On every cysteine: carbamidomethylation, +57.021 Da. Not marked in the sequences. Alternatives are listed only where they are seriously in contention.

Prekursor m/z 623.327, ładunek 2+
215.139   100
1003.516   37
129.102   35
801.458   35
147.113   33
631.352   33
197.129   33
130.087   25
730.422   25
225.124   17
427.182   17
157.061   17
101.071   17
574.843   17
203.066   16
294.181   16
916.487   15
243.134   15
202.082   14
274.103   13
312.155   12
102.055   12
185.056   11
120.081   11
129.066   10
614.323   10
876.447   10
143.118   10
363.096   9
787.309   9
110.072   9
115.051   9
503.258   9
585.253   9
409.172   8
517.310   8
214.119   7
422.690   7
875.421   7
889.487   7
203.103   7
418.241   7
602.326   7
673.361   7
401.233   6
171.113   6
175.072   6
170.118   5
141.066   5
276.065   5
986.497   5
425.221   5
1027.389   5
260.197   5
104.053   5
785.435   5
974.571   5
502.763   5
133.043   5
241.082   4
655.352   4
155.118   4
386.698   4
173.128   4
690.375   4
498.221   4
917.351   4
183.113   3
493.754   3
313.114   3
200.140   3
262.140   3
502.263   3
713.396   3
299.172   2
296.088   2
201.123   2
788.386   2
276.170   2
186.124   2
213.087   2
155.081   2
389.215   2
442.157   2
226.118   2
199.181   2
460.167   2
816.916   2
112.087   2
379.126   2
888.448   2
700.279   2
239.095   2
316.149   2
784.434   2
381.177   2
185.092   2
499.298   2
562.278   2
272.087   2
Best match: ELSDAVNVRDK
Confidence in the match: very high
Modifications: none
Monoisotopic mass: 1244.6361 Da
Intensity explained: 60%
Bond coverage: 9 of 10
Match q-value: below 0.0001
Precursor neutral mass: 1244.639 Da
Annotation:
102.06 a1
112.09 R-NH3 immonium
129.10 y1-H2O
130.09 y1-NH3
143.12 internal AV-CO
147.11 y1
171.11 internal AV
173.13 internal LS-CO
175.07 internal SD-CO
183.11 internal LS-H2O
185.06 internal SD-H2O
186.12 internal VN-CO
201.12 internal LS
203.07 internal SD
214.12 internal VN
215.14 a2
225.12 b2-H2O
243.13 b2
262.14 y2
274.10 internal SDA
312.16 b3-H2O
316.15 internal LSD
401.23 y7 2+
418.24 y3
427.18 b4-H2O
493.75 y9-NH3 2+
498.22 b5-H2O
499.30 y4-H2O
502.26 y9 2+
517.31 y4
614.32 precursor-H2O 2+
631.35 y5
713.40 y6-NH3
730.42 y6
784.43 y7-NH3
801.46 y7
916.49 y8
986.50 y9-NH3
1003.52 y9
Apparently also in the isolation window: SNQESDCMFK, 2+, precursor 623.25. Ions: b2 202.08, y2 294.18, y3 425.22, y4 585.25, y5 700.28, y6 787.31

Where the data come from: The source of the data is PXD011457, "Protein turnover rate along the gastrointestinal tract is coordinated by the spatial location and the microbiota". The material is from Mus musculus. Conditions of this sample: fraction: SAX fraction pH 11. Enzyme: trypsin. Peptide fragmentation: HCD.